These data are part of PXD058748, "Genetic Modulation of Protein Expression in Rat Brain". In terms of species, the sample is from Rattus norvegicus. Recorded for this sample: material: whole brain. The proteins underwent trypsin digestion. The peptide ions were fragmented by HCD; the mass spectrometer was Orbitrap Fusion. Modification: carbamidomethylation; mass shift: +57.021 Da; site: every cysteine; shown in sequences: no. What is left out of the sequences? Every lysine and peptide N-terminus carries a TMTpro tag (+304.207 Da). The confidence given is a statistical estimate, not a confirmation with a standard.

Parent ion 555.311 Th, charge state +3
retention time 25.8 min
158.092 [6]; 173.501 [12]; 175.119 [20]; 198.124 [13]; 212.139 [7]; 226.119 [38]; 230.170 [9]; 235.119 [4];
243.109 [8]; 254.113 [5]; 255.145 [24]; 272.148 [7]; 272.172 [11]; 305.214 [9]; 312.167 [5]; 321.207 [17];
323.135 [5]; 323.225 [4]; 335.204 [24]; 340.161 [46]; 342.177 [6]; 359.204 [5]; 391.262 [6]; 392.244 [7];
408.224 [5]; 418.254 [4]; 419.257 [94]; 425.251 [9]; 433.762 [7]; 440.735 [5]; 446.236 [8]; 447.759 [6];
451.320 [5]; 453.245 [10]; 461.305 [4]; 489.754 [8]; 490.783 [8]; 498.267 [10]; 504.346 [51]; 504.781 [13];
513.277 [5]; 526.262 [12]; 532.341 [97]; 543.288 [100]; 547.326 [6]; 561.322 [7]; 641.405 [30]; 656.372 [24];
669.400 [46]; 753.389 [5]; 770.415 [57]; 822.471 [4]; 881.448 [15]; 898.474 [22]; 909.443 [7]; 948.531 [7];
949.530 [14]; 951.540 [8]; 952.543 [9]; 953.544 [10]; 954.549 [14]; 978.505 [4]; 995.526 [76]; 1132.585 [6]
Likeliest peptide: NIHPQNLPSSPR
Probability: 99%
PTMs: only the fixed ones
Chemical formula: C66[13C]7H119N21[15N]2O21
Share of listed intensity explained: 82%
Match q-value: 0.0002
Protein's organism: Rattus norvegicus
Identified fragments:
ion	m/z
y1-NH3	158.092
y1	175.119
int PQ-CO	198.124
int PQ	226.119
int HP	235.119
int QN	243.109
y2-NH3	255.145
y5++	272.148
y2	272.172
intact tag	305.214
b3++	335.204
int PQN	340.161
y3-NH3	342.177
y3	359.204
a1	391.262
b1	419.257
y8-H2O++	440.735
y4	446.236
b5++	447.759
int PQNL	453.245
y9-NH3++	489.754
y9++	498.267
a2	504.346
b6++	504.781
y5-NH3	526.262
b2	532.341
y5	543.288
b7++	561.322
a3	641.405
y6	656.372
b3	669.400
y7-NH3	753.389
y7	770.415
y8-NH3	881.448
y8	898.474
y9-NH3	978.505
y9	995.526
y10	1132.585